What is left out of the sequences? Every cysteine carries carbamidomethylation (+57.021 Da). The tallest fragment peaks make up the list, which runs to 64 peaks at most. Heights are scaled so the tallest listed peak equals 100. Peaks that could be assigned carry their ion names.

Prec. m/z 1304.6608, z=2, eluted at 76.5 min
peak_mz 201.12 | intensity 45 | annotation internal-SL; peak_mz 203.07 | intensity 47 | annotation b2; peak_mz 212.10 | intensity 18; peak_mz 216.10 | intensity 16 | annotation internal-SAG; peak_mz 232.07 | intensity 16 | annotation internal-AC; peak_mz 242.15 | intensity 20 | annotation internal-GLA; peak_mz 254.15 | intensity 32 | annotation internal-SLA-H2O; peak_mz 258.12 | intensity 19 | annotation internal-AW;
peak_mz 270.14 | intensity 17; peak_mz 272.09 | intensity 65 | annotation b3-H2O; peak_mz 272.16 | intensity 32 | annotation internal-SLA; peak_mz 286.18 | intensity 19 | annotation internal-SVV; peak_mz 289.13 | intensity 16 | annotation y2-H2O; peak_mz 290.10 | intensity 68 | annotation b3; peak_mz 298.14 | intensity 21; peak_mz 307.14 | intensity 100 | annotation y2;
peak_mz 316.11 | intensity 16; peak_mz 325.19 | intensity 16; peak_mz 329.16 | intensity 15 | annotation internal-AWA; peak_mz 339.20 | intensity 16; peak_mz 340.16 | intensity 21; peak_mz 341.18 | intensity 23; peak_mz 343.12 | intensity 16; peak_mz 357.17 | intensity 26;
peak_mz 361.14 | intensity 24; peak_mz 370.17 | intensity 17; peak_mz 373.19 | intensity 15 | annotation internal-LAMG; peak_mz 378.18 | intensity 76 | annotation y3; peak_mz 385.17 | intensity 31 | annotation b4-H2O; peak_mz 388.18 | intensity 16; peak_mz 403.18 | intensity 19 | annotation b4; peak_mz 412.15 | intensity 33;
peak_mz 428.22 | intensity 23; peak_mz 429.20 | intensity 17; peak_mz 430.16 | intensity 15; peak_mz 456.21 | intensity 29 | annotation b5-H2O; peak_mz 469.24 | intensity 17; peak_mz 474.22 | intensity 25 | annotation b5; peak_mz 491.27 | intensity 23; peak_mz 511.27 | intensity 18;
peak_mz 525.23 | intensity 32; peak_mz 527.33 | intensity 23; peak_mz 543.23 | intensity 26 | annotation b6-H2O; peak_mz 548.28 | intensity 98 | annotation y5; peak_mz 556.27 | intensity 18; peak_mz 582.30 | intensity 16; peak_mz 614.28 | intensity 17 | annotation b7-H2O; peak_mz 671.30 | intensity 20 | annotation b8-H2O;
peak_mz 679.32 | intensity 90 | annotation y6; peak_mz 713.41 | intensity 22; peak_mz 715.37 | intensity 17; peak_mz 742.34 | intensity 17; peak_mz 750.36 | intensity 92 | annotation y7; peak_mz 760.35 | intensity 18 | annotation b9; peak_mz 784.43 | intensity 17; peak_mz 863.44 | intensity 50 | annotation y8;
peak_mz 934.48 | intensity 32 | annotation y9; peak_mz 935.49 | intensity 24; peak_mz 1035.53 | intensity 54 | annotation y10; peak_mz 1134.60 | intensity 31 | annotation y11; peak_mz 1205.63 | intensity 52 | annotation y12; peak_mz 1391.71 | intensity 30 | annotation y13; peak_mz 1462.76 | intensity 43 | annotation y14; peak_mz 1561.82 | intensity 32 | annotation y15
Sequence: SDSLASAGATSVVAWAVTALAMGLACK [0.99]
Modifications: only the fixed ones | Chemical formula: C112H186N30O37S2 | Calculated mass: 2607.3037 Da | Intensity explained: 70% | Backbone bonds with an ion: 18 of 26 | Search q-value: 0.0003

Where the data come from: Digested with trypsin. Dissociation method: HCD.